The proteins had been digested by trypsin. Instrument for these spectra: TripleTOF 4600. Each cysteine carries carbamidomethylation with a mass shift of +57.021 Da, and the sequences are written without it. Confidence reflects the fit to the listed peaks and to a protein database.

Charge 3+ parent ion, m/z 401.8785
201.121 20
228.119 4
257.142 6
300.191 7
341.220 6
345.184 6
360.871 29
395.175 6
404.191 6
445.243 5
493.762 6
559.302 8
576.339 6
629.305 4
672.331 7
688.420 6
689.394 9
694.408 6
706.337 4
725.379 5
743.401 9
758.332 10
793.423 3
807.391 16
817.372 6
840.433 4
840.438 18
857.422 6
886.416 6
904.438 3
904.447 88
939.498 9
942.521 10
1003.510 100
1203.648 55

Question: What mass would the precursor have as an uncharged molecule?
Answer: 1202.614 Da. Working: subtract the proton mass 1.00728 from the m/z, then multiply by 3.

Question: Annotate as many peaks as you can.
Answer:
y4	559.30
y5 +M[Oxidation]	706.34
y6 +T	807.39
y6^2	404.19
y7 +P	904.44
y8 +V	1003.51
b2 +SI	201.12
b3 +V	300.19
y7-CH4SO	840.44
y7-H2O	886.42
int. PTM[Oxidation]HFQ	758.33

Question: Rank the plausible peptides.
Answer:
  SIVPTM[Oxidation]HFQK, high, 99%

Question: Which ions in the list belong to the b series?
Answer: b2 and b3.

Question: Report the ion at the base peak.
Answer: You are looking at y8 at m/z 1003.510, which corresponds to the last 8 residues (VPTMHFQK), charge 1+.